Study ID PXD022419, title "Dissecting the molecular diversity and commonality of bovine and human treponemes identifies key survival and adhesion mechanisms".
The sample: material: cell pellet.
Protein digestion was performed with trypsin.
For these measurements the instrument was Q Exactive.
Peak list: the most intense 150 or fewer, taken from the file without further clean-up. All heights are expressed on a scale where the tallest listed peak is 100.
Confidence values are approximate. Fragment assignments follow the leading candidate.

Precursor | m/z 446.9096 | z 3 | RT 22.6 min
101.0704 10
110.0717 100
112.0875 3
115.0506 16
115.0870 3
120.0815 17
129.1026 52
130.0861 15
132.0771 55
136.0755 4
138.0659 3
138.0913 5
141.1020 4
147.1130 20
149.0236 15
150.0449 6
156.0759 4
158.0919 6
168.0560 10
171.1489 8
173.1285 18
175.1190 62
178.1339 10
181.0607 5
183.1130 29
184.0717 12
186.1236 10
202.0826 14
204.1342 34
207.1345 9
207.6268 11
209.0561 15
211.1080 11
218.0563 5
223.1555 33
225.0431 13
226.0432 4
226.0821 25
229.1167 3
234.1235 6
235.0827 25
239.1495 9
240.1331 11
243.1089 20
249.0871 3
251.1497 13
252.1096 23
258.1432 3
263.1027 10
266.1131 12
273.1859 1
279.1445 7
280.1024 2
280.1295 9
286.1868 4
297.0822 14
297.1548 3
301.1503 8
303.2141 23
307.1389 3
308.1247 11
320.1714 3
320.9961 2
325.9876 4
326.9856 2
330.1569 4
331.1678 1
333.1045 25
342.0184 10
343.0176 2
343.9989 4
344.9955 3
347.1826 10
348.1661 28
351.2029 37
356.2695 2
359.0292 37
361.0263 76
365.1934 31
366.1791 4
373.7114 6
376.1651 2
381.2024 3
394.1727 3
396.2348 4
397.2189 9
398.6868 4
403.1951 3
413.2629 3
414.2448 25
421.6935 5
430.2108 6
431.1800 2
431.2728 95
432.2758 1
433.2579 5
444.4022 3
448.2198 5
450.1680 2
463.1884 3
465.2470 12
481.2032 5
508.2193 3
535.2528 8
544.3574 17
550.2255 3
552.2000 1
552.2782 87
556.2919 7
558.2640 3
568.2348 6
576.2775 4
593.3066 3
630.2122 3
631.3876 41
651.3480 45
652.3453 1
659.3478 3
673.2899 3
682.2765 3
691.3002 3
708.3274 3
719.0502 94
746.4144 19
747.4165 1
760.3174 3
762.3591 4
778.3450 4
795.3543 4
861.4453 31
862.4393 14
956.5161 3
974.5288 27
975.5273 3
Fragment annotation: [(175.12, "y1 +R"), (303.21, "y2 +K"), (431.27, "y3 +Q"), (544.36, "y4 +I"), (631.39, "y5 +S"), (746.41, "y6 +D"), (373.71, "y6²⁺"), (861.45, "y7 +D"), (974.53, "y8 +I"), (556.29, "y9²⁺ +H"), (365.19, "b3 +LNH"), (593.31, "b5 +ID"), (297.15, "b5²⁺"), (708.33, "b6 +D"), (158.09, "y1-NH3"), (286.19, "y2-NH3"), (413.26, "y3-H2O"), (414.24, "y3-NH3"), (207.63, "y3-NH3²⁺"), (956.52, "y8-H2O"), (211.11, "b2-NH3"), (347.18, "b3-H2O"), (348.17, "b3-NH3"), (576.28, "b5-NH3"), (691.30, "b6-NH3"), (778.35, "b7-NH3"), (366.18, "internal HID"), (431.18, "internal IDDS"), (481.20, "internal HIDD"), (101.07, "Imm-Q"), (110.07, "Imm-H"), (112.09, "Imm-R-NH3"), (432.28, "y3 iso1"), (747.42, "y6 iso1"), (975.53, "y8 iso1")]
Proposed sequence: LNHIDDSIQKR, probability 99%
Formula: C56H95N19O19 | Precursor error: +1.3 ppm | Measured neutral mass: 1337.707 Da | Order taken from the database: L1-N2
Probable second peptide in the scan: NQVSNFGK/2 at m/z 447.23, with y1 147.11, y2 204.13, b2 243.11, y3 351.20, y4 465.25, y5 552.28, y6 651.35